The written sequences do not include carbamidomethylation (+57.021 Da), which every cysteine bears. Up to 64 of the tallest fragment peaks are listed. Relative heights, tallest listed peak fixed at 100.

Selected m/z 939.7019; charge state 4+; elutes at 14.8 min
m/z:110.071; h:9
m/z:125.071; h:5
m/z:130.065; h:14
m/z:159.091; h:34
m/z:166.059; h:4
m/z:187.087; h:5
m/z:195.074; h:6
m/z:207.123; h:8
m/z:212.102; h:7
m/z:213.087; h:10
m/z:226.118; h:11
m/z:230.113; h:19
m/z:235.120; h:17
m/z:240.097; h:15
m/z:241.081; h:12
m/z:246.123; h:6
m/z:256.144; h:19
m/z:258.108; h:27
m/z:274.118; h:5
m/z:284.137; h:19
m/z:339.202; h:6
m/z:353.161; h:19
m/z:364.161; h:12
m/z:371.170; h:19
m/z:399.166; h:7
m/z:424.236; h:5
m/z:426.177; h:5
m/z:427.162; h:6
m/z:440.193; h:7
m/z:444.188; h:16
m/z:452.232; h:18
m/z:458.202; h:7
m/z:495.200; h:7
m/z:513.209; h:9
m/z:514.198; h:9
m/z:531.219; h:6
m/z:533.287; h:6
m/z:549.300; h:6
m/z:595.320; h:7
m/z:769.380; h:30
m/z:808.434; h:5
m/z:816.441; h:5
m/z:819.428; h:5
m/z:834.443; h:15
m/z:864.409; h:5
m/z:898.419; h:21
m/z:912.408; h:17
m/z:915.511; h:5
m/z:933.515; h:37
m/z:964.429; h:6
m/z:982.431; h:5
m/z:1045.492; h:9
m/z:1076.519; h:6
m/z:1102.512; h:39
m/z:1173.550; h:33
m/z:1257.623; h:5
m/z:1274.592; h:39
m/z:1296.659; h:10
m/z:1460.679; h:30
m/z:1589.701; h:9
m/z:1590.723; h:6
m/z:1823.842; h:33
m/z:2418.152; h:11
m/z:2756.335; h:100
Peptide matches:
1) QEWSPWSVPQIGHSTLVPHEWTAGFEGYSLSSR - 90%
Modified residues: none
Monoisotopic mass: 3754.7805 Da
Precursor mass error: -0.5 ppm
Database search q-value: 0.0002
Measured neutral mass: 3754.778 Da
Order not shown by the fragments: Q1-E2, P5-V8, P9-I11, G12-V17, P18-H19, G27-Y28, S29-R33
Peak labels:
Imm-H	110.071
Imm-W	159.091
int(PH-CO)	207.123
int(PQ)	226.118
a(2)	230.113
int(PH)	235.120
b(2)-H2O	240.097
b(2)-NH3	241.081
int(WS-CO)	246.123
int(PW-CO)	256.144
b(2)	258.108
int(WS)	274.118
int(PW)	284.137
int(PQI)	339.202
int(WSP-H2O)	353.161
int(PHE)	364.161
int(WSP)	371.170
b(3)-H2O	426.177
b(3)-NH3	427.162
b(3)	444.188
int(SPWS)	458.202
b(4)-H2O	513.209
b(4)-NH3	514.198
b(4)	531.219
y(5)	549.300
y(7)	769.380
y(8)	898.419
y(16)²⁺	912.408
b(8)-H2O	982.431
y(9)	1045.492
y(10)	1102.512
y(11)	1173.550
y(23)-NH3²⁺	1257.623
y(12)	1274.592
y(13)	1460.679
y(14)	1589.701
y(16)	1823.842
y(22)	2418.152
y(25)	2756.335

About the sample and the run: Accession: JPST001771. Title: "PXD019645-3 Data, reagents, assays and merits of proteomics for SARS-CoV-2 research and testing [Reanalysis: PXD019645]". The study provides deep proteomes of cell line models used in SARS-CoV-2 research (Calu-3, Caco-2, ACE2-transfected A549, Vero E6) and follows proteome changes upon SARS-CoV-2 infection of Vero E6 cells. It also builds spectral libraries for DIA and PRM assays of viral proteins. Sample conditions: material: cells. Enzyme: trypsin. Instrument used: Orbitrap Fusion Lumos.